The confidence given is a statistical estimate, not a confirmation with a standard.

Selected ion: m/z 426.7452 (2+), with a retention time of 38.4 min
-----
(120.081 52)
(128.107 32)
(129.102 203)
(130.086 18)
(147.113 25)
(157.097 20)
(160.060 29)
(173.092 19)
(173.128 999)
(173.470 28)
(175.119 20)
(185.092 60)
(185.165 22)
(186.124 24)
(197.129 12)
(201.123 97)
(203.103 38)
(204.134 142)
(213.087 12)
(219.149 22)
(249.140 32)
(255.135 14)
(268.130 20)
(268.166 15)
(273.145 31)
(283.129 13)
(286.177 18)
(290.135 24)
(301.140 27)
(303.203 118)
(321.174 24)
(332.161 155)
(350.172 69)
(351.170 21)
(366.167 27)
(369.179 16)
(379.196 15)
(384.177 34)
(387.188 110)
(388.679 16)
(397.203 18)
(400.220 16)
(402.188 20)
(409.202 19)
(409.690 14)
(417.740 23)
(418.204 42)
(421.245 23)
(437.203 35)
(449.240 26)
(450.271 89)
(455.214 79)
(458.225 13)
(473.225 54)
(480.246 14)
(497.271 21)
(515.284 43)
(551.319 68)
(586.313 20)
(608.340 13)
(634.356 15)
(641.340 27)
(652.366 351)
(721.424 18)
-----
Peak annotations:
147.113  y_1 +K
204.134  y_2 +G
551.319  y_5 +FLS
652.366  y_6 +T
201.123  b_2 +TV
449.240  b_4 +TF
129.102  y_1-H2O
130.086  y_1-NH3
186.124  y_2-H2O
634.356  y_6-H2O
173.128  a_2
421.245  a_4
417.740  precursor-H2O++
120.081  imm F
Putative IDs:
- TVTFLSGK | probable
Molecular formula: C39H65N9O12
Mass error: +0.7 ppm
Matched intensity: 55%
Bond coverage: 5 of 7
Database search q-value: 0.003
Order not fixed by the main ion series: T1-V2, L5-S6

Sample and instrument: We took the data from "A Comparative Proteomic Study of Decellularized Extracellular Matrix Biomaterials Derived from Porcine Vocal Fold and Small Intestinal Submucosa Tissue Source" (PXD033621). The biological material was derived from Sus scrofa. Conditions of this sample: material: vocal fold; treatment: native (not decellularized). Protein digestion was performed with trypsin. Spectra were acquired on Orbitrap Fusion.